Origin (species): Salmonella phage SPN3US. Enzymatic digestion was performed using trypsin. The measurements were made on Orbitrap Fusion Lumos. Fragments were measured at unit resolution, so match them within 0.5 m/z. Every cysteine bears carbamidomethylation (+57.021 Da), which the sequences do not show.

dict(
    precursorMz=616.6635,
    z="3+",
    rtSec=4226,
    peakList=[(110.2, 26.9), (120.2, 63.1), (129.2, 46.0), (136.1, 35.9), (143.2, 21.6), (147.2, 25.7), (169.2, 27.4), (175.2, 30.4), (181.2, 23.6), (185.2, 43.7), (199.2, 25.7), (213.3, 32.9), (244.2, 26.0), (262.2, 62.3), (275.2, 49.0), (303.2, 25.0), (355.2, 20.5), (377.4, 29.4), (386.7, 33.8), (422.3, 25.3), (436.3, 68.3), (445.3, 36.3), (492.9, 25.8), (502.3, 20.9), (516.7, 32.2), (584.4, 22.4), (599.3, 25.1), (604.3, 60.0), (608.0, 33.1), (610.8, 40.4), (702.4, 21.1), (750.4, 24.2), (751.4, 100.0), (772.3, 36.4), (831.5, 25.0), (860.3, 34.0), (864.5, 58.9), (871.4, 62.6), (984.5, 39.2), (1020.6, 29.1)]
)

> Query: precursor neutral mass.
1846.969 Da = 3 × (m/z − 1.00728).

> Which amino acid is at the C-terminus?
It is arginine (R).

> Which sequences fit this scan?
AVHHPTEVILFNIDSR
How sure: 0.99
Other contenders: -

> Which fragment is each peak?
751.4: y6, 436.3: b8 2+, 120.2: Imm-F, 871.4: b8, 262.2: y2, 604.3: y5, 864.5: y7, 610.8: precursor-H2O 3+, 984.5: b9, 772.3: b7, 445.3: b4, 386.7: b7 2+, 175.2: y1, 110.2: Imm-H, 244.2: y2-H2O, 492.9: b9 2+, 143.2: a2, 702.4: y12 2+

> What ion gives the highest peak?
m/z 751.4 = y6; the last 6 residues (FNIDSR), charge 1+.

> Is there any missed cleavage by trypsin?
Missed sites: 0.

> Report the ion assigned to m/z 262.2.
Ion y2 is the peak at m/z 262.2: the last 2 residues (SR), charge 1+.

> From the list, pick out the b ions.
b4, b7, b8 and b9.